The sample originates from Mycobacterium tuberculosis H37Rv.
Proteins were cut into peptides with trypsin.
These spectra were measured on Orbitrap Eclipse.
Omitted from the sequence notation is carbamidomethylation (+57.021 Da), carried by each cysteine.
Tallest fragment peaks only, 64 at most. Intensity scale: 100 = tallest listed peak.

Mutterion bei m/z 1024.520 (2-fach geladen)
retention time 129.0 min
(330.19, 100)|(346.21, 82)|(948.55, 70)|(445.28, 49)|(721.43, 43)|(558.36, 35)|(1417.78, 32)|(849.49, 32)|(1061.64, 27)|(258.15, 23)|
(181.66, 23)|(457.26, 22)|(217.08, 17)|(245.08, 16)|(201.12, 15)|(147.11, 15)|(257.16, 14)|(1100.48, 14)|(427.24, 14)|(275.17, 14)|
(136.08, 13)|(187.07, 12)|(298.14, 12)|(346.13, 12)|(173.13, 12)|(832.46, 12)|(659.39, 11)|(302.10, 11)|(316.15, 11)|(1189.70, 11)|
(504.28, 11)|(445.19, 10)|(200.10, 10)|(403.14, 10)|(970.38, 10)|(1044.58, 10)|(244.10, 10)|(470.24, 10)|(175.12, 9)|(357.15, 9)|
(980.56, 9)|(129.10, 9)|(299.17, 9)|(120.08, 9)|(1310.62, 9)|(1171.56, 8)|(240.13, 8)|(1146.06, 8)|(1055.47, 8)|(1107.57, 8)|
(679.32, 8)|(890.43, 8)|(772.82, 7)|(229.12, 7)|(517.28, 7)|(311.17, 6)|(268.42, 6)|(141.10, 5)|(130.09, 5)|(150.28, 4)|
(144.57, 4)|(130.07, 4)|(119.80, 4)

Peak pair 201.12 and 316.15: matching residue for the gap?
Observed 115.03, residue mass 115.03, matched to aspartate (D).

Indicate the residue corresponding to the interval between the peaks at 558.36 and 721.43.
Gap of 163.07 observed, consistent with residue mass 163.06 for tyrosine (Y).

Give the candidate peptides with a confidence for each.
VTDEGEGGNQIVQYLVAQK
Match confidence: 0.99

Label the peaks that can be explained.
129.10 (y1-H2O), 130.09 (y1-NH3), 136.08 (imm(Y)), 147.11 (y1), 173.13 (a2), 187.07 (EG internal), 200.10 (AQ internal), 201.12 (b2), 217.08 (TD internal), 244.10 (GEG internal), 245.08 (DE internal), 257.16 (y2-H2O), 258.15 (y2-NH3), 275.17 (y2), 298.14 (b3-H2O), 299.17 (VAQ internal), 302.10 (DEG internal), 316.15 (b3), 346.21 (y3), 357.15 (GGNQ internal), 403.14 (TDEG internal), 445.19 (b4), 445.28 (y4), 504.28 (IVQY internal), 558.36 (y5), 721.43 (y6), 832.46 (y7-NH3), 849.49 (y7), 948.55 (y8), 970.38 (b10-NH3), 1061.64 (y9), 1100.48 (b11), 1189.70 (y10), 1417.78 (y13)

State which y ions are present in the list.
y1, y2, y3, y4, y5, y6, y7, y8, y9, y10 and y13.

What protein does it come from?
Electron transfer flavoprotein subunit beta (etfB, P9WNG7), residues 246 to 264.

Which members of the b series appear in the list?
b2, b3, b4 and b11.